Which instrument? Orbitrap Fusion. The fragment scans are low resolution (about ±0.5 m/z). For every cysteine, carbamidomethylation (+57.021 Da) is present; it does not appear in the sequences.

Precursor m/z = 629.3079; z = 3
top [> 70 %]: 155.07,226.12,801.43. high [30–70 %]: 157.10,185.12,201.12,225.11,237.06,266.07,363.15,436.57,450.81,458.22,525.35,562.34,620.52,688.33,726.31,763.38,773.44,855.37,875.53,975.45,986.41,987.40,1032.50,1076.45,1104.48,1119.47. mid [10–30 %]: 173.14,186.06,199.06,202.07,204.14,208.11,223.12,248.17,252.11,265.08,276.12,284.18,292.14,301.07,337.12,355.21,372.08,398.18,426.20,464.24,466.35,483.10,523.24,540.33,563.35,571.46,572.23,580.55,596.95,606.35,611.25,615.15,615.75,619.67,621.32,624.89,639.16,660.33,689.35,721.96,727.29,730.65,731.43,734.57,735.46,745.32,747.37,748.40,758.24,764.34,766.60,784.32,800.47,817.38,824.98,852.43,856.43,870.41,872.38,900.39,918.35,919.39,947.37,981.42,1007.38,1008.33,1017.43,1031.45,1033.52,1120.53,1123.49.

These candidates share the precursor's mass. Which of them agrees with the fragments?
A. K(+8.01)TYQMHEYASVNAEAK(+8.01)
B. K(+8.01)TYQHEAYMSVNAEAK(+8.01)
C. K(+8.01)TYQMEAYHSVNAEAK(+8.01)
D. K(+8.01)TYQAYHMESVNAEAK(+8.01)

D
The number of matched b and y ions is 15 for A, 16 for B, 15 for C and 23 for D.

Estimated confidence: very strong, 99%
Ions assigned: y2 (226.12), y1 (155.07), y9 (986.41), y7 (726.31), b6 (763.38), y8 (855.37), b7^2 (450.81), y9 iso1 (987.40), y10^2 (562.34), b3^2 (201.12), y15^2 (875.53), y4 (426.20), y14^2 (824.98), b7 (900.39), y5 (540.33), y8 iso1 (856.43), b6 iso1 (764.34), y10 (1123.49), b12-18^2 (721.96), y3-18 (337.12), b4^2 (265.08), y2-18 (208.11), b6-18 (745.32), b13^2 (766.60), y5-17 (523.24), y6 (639.16), y7 iso1 (727.29), y3 (355.21), b8 (1031.45), a7 (872.38)